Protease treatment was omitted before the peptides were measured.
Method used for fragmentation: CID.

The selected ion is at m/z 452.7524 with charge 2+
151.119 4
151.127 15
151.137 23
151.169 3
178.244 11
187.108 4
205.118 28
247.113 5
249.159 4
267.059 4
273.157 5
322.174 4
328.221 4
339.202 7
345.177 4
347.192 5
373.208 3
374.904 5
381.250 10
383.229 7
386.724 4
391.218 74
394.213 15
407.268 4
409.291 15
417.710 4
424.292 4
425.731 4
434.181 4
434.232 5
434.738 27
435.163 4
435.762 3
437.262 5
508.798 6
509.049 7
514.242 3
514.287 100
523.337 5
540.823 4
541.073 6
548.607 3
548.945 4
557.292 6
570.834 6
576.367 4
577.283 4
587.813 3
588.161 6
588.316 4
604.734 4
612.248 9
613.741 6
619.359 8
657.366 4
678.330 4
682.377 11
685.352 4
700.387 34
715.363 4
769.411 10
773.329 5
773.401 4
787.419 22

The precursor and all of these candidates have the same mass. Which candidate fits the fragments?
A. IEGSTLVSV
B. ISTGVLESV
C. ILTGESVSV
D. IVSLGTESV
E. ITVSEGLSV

C; ILTGESVSV. b and y ion matches: 3 for A, 3 for B, 8 for C, 3 for D and 3 for E.

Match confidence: 99%
Fragment annotation: y2 205.118; y4 391.218; y6 577.283; y7 678.330; b3 328.221; b5 514.287; b7 700.387; b8 787.419; y2-18 187.108; y4-18 373.208; y8-18 773.401; b7-18 682.377; b8-18 769.411